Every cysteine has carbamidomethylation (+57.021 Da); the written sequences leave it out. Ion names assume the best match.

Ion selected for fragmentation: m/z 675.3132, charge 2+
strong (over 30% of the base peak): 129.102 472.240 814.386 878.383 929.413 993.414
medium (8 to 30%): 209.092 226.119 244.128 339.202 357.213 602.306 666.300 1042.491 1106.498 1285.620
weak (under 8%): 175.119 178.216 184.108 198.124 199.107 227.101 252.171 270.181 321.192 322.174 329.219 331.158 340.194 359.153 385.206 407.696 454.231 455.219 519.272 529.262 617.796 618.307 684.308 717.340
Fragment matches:
y1 175.119
b2-H2O 226.119
b2-NH3 227.101
b2 244.128
a3 329.219
b3-H2O 339.202
b3 357.213
b4-H2O 454.231
b4-NH3 455.219
b4 472.240
y4 519.272
y5-CH4SO 602.306
y10^2 617.796
y5 666.300
b6 684.308
y7-CH4SO 814.386
y7 878.383
y8-CH4SO 929.413
y8 993.414
y9-CH4SO 1042.491
y9 1106.498
Likeliest peptide: DKLDPDM[+15.9949]ALCR [99%]
Formula: C54H92N16O20S2
Calculated monoisotopic mass: 1348.6115 Da
Measured neutral mass: 1348.612 Da

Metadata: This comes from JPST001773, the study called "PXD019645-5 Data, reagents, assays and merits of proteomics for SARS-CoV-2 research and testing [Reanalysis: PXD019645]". Protease for the digest: trypsin. Tandem mass spectra were obtained on Orbitrap Fusion Lumos.